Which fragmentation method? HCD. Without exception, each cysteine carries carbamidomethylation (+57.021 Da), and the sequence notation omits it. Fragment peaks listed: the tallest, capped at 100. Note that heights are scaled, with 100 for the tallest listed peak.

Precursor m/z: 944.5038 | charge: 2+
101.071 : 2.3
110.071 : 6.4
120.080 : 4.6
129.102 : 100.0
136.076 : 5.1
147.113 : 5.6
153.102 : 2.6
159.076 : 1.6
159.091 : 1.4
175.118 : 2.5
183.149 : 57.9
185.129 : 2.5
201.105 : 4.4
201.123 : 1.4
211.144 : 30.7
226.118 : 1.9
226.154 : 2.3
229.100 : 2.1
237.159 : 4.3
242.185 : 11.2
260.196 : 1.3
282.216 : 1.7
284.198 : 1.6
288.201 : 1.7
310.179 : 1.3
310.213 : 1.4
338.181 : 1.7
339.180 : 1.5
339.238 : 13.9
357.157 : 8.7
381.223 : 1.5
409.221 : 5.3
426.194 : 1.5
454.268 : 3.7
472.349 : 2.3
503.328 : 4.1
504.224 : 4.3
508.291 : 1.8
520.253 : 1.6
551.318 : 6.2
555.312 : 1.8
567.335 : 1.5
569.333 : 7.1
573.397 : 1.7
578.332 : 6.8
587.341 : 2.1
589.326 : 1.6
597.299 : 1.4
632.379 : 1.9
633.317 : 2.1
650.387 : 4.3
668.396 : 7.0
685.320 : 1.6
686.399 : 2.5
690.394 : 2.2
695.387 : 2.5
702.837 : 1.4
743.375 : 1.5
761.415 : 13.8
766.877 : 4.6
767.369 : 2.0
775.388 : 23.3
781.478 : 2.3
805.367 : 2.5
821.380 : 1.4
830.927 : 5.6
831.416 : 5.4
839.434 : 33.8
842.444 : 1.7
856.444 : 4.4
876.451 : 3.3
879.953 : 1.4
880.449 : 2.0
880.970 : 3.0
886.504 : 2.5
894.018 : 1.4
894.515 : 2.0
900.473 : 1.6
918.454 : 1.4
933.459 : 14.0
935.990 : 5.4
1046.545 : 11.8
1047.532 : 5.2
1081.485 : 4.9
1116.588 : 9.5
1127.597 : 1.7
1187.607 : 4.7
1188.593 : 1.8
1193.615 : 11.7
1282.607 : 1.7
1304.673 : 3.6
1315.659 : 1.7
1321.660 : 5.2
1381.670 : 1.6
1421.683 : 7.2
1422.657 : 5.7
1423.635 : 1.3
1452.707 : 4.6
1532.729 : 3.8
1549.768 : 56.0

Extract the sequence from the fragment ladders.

The precursor ion (m/z 944.5038, charge 2+) has a neutral mass of 1886.993 Da.

We read the y series from the C-terminus, starting from water plus a proton (19.018):
y1 147.113: +128.095 = K
y(n) 503.328: +356.215 = a gap, left open
y(n) 632.379: +129.051 = E
y(n) 761.415: +129.036 = E
y(n) 876.451: +115.036 = D
y(n) 933.459: +57.008 = G
y(n) 1046.545: +113.086 = L/I
y(n) 1193.615: +147.070 = F
y(n) 1321.660: +128.045 = Q
y(n) 1452.707: +131.047 = M
y(n) 1549.768: +97.061 = P
Going from the last y ion to the whole peptide (MH+): 338.23 = a gap, left open

b ions in order from the N-terminus, measured from a proton (1.007):
b2 211.144: +210.137 = a mass that would fit L/I + P
b3 339.238: +128.094 = K
b5 567.335: +228.097 = a mass that would fit D + L/I, or E + V, or M + P, or N + N
b6 695.387: +128.052 = Q
b7 842.444: +147.057 = F

What the steps support is <210.137>KPMQFLGDEE<356.215>K; they leave the rest open. L stands for leucine or isoleucine, which have the same mass.

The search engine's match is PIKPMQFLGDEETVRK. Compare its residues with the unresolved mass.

210.137 Da is PI, whose residues add up to 210.137.
356.215 Da is TVR, whose residues add up to 356.217.
Its calculated mass is 1886.992 Da, and the precursor gives 1886.993.

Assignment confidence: almost certain
Annotation: {"imm(Q)": 101.071, "imm(F)": 120.080, "y1-H2O": 129.102, "y1": 147.113, "a2": 183.149, "internal PM-CO": 201.105, "internal TV": 201.123, "b2": 211.144, "internal KP": 226.154, "internal PM": 229.100, "internal IK": 242.185, "b3": 339.238, "internal PMQ": 357.157, "y4": 503.328, "internal PMQF": 504.224, "b5": 567.335, "y5": 632.379, "b6": 695.387, "y6": 761.415, "y13-NH3^2": 766.877, "y13^2": 775.388, "y14-NH3^2": 830.927, "y14^2": 839.434, "b7": 842.444, "y7": 876.451, "y8": 933.459, "p-NH3^2": 935.990, "y9": 1046.545, "b10": 1127.597, "y10": 1193.615, "y11": 1321.660, "y12": 1452.707, "y13-NH3": 1532.729, "y13": 1549.768}